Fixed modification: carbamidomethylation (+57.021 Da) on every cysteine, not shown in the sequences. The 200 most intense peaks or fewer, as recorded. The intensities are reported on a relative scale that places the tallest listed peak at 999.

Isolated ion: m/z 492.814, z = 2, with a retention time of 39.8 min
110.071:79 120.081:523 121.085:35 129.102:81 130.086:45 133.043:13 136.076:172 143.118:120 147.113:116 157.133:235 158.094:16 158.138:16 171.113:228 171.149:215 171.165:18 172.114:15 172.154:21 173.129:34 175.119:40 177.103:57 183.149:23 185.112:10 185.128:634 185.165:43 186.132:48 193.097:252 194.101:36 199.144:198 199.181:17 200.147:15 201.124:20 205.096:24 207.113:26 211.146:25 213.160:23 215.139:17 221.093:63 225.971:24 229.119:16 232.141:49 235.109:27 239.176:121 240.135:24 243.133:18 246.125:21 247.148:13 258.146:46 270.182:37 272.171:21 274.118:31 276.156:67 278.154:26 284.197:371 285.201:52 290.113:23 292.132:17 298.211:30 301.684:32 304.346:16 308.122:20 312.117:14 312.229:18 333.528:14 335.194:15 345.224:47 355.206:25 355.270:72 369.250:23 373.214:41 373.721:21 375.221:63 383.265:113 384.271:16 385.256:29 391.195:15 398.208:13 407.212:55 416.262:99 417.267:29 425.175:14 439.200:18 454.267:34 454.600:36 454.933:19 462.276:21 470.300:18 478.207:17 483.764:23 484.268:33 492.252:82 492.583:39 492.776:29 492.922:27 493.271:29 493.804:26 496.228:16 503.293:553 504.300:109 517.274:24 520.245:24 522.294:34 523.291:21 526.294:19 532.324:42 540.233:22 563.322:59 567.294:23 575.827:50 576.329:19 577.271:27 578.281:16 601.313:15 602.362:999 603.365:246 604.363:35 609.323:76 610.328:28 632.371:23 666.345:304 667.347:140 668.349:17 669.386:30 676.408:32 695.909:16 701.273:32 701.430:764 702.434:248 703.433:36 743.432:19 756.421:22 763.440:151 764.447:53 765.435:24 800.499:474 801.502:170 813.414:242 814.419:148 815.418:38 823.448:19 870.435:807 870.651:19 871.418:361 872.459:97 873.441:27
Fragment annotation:
* 602.362 = y6
* 701.430 = y7
* 185.128 = b2
* 503.293 = y5
* 800.499 = y8
* 284.197 = b3
* 702.434 = y7+i
* 603.365 = y6+i
* 157.133 = a2
* 171.113 = AV internal
* 171.149 = VV-28 internal
* 199.144 = VV internal
* 801.502 = y8+i
* 143.118 = AV-28 internal
* 383.265 = b4
* 504.300 = y5+i
* 416.262 = y4
* 355.270 = a4
* 285.201 = b3+i
* 232.141 = y2
* 186.132 = b2+i
* 345.224 = y3
* 258.146 = VSA internal
* 175.119 = y1
* 270.182 = AVV internal
* 703.433 = y7+2i
* 604.363 = y6+2i
* 301.684 = y6^2
* 298.211 = VVV internal
* 417.267 = y4+i
* 240.135 = VSA-18 internal
* 369.250 = AVVV internal
* 172.154 = VV-28 internal+i
* 384.271 = b4+i
* 158.138 = a2+i
* 158.094 = y1-17
* 200.147 = VV internal+i
* 172.114 = AV internal+i
Interpretation: LAVVVSALGR
Confidence in the match: 99%
Share of listed intensity explained: 51%; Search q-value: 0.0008; Protein match: Beta-type globin (SMAX5B_020227, A0A2U9CN82); Residues: 135-144; Neutral mass: 983.613 Da; Cleavage: one end was not made by the enzyme

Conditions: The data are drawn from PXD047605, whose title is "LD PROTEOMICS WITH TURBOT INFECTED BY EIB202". Taxonomy: Scophthalmus maximus. Experimental condition: material: liver lipid droplets; time: 48 hours post-injection; treatment: PBS injection (control). The peptides result from digestion with trypsin. Setup: Q Exactive HF, HCD.